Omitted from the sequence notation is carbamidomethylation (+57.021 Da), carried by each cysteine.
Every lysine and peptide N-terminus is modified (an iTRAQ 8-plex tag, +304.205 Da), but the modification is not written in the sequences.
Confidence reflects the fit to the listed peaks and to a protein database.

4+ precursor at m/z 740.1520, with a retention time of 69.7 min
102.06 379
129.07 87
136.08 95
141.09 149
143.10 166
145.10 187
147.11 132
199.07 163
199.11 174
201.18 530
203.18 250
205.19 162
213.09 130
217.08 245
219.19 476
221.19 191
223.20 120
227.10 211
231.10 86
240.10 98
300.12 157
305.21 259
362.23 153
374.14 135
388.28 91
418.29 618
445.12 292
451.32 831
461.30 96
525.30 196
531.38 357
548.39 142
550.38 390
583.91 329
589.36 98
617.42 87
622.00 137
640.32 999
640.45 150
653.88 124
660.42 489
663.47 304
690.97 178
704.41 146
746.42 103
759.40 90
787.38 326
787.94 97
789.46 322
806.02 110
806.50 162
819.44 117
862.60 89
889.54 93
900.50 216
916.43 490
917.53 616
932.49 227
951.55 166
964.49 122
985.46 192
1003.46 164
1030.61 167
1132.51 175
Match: LLEEQLPEM[Oxidation]M[Oxidation]TELLASARDK (confidence 99%)
Intensity explained: 36%
Bonds covered: 11 of 19
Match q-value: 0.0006
Precursor neutral mass: 2956.579 Da
Stretches of unproven order: P7-M10, A15-D19
Marked peaks: 102.06 (imm(E)) | 305.21 (intact tag) | 374.14 (int PEM[Oxidation]) | 418.29 (b1) | 451.32 (y1) | 531.38 (b2) | 589.36 (y8^2) | 653.88 (y9^2) | 660.42 (b3) | 704.41 (y10^2) | 789.46 (b4) | 889.54 (a5) | 900.50 (b5-NH3) | 917.53 (b5) | 932.49 (y14-CH4SO^2) | 951.55 (y6) | 964.49 (y14^2) | 1030.61 (b6)

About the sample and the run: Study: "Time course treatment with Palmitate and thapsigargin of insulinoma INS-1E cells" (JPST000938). The sample material stems from Rattus rattus. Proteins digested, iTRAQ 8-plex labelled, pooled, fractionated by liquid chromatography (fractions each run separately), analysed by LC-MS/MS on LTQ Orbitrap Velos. Recorded for this sample: material: INS-1E insulinoma cells; strain: INS-1E. Enzyme used for proteolysis: trypsin. The measurements used LTQ Orbitrap Velos as the mass spectrometer and HCD for fragmentation.